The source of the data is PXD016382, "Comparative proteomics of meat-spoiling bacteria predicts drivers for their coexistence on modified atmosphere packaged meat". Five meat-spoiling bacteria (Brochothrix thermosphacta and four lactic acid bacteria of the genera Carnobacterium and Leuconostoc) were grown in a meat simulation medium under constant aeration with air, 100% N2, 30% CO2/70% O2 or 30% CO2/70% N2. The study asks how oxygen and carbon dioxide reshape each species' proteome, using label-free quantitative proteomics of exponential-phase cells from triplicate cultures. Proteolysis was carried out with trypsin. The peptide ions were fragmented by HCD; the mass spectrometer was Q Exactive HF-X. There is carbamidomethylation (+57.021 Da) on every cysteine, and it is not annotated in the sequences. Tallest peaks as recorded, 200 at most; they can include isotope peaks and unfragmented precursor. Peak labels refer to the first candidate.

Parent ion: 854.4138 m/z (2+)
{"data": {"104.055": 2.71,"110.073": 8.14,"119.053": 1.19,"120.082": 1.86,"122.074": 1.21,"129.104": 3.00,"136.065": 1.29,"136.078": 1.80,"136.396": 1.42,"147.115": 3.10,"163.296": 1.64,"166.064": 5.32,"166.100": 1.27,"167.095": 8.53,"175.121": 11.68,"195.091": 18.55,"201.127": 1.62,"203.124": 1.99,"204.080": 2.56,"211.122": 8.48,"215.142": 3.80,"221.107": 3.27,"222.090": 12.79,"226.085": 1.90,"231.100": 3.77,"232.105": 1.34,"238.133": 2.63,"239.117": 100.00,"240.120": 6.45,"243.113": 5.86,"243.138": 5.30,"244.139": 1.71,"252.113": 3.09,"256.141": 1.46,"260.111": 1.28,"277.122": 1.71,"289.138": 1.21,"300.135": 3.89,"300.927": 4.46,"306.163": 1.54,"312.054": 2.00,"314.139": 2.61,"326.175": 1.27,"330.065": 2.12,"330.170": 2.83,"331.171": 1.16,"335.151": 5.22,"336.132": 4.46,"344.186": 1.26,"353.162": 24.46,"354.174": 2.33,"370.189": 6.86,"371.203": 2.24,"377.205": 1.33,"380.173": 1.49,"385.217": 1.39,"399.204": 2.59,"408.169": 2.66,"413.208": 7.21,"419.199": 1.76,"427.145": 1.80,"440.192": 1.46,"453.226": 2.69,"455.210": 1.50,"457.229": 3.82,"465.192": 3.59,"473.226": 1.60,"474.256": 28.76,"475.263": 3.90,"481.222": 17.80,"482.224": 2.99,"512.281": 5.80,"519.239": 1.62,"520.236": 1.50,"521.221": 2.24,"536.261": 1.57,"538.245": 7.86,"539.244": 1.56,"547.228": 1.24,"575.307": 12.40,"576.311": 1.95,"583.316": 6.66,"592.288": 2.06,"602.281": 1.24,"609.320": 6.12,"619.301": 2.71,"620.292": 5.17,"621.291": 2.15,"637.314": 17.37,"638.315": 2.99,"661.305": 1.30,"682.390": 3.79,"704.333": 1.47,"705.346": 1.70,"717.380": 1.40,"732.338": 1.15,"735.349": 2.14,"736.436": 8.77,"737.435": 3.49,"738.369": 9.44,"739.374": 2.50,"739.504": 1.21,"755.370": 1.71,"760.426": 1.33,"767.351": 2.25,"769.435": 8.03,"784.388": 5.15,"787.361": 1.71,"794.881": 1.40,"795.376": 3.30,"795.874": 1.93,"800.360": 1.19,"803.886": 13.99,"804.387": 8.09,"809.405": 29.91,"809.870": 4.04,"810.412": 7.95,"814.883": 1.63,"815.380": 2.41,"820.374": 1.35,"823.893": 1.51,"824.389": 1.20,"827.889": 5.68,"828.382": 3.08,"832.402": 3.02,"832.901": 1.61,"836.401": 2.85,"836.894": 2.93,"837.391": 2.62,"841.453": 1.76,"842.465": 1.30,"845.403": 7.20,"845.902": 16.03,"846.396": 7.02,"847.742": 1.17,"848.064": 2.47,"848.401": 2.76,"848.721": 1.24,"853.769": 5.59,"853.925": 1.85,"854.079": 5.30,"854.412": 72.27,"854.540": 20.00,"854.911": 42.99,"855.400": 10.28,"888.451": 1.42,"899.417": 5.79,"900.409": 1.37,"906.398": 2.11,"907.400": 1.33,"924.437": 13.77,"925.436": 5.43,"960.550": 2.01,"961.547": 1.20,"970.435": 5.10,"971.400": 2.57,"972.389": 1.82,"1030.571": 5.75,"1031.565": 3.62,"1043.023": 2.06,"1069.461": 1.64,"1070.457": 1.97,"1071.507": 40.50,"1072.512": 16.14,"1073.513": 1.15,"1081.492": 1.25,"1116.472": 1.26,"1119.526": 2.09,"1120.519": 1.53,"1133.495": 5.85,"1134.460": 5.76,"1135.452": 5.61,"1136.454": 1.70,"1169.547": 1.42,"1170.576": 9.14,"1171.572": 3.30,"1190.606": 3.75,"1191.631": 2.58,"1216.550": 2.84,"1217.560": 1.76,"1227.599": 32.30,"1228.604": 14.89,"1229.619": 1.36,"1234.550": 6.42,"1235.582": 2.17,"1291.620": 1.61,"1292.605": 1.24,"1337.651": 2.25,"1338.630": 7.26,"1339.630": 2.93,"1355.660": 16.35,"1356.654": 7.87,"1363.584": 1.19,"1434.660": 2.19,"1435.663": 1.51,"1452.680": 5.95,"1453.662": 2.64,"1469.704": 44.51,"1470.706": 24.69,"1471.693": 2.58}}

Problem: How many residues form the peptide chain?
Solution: It contains 15 residues.

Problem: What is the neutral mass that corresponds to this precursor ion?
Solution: The m/z less the proton mass (1.00728), all multiplied by 2, is 1706.813 Da.

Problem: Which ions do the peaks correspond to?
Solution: y1 (175.121); y2 (306.163); y3 (377.205); y4 (474.256); y5 (575.307); y6 (738.369); y7 (809.405); y8 (924.437); y9 (1071.507); y9(2+) (536.261); y10 (1170.576); y11 (1227.599); y12 (1355.660); y13 (1469.704); y13(2+) (735.349); y14(2+) (803.886); b2 (239.117); b3 (353.162); b4 (481.222); b5 (538.245); b6 (637.314); b7 (784.388); b8 (899.417); b14(2+) (767.351); y2-NH3 (289.138); y4-NH3 (457.229); y12-H2O (1337.651); y12-NH3 (1338.630); y13-NH3 (1452.680); y14-H2O(2+) (794.881); y14-NH3(2+) (795.376); b2-H2O (221.107); b3-H2O (335.151); b3-NH3 (336.132); b5-H2O (520.236); b5-NH3 (521.221); b6-H2O (619.301); b6-NH3 (620.292); b11-H2O (1216.550); a2 (211.122); a4 (453.226); a6 (609.320); precursor-H2O(2+) (845.403); precursor-NH3(2+) (845.902); precursor(2+) (854.412); internal-NQ (243.113); internal-HN (252.113); internal-NQG (300.135); internal-HNQ (380.173); internal-NQGV (399.204); internal-GVFD (419.199); imm M (104.055); imm H (110.073); imm F (120.082); imm Y (136.078); b2 M+1 (240.120); y4 M+1 (475.263); b4 M+1 (482.224); b5 M+1 (539.244); y5 M+1 (576.311); b6-NH3 M+1 (621.291); b6 M+1 (638.315); y6 M+1 (739.374); y14-NH3(2+) M+1 (795.874); y14(2+) M+1 (804.387); y7 M+1 (810.412); precursor(2+) M+1 (854.911); y8 M+1 (925.436); y9 M+1 (1072.512); y9 M+2 (1073.513); y10 M+1 (1171.572); b11-H2O M+1 (1217.560); y11 M+1 (1228.604); y12-NH3 M+1 (1339.630); y12 M+1 (1356.654); y13 M+1 (1470.706)

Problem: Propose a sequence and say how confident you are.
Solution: THNQGVFDAYTPAMR
ID confidence: 99%
Not ruled out: nothing close

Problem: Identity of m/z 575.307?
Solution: m/z 575.307: y5, the last 5 residues (TPAMR), charge 1+.